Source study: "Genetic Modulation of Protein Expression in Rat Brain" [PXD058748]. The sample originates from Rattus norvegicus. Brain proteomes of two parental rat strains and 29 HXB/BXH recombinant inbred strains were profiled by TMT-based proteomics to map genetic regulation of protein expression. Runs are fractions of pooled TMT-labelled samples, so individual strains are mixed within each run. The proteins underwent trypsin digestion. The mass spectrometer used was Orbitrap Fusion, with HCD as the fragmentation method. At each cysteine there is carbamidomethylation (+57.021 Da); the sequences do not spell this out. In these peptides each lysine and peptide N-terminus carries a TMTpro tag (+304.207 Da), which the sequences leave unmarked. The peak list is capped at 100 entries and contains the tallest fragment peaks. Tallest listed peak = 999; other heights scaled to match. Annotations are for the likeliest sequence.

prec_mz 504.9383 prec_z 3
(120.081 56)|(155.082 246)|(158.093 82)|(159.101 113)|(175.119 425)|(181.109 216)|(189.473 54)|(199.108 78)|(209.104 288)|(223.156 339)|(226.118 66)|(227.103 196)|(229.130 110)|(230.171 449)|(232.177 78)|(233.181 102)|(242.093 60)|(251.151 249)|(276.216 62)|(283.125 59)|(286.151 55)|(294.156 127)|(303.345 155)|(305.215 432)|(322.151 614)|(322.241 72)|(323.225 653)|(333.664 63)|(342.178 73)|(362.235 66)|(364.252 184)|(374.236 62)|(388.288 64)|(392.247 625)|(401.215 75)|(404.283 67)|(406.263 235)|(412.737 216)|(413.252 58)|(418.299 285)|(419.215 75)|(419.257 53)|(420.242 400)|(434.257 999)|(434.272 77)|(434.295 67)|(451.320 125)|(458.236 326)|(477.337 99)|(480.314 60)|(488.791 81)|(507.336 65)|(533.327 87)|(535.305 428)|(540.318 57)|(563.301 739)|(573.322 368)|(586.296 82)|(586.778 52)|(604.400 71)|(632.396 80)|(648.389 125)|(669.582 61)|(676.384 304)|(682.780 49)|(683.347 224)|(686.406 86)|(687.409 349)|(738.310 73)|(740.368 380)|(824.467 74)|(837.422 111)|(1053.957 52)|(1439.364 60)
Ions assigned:
175.119: y1 +R
401.215: y3 +PE
458.236: y4 +G
586.296: y5 +Q
683.347: y6 +P
342.178: y6(2+)
740.368: y7 +G
837.422: y8 +P
419.215: y8(2+)
434.257: b1 +E
563.301: b2 +E
676.384: b3 +L
158.093: y1-17
286.151: y2-18
333.664: y6-17(2+)
406.263: a1
535.305: a2
648.389: a3
305.215: cleaved tag
Leading candidate: EELPGPQGPER - firm, 99%
Formula: C59[13C]7H106N16[15N]2O22 | Mass error: +1.7 ppm | Share of listed intensity explained: 38% | Bonds covered: 9 of 10 | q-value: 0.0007 | Order not shown by the fragments: P9-E10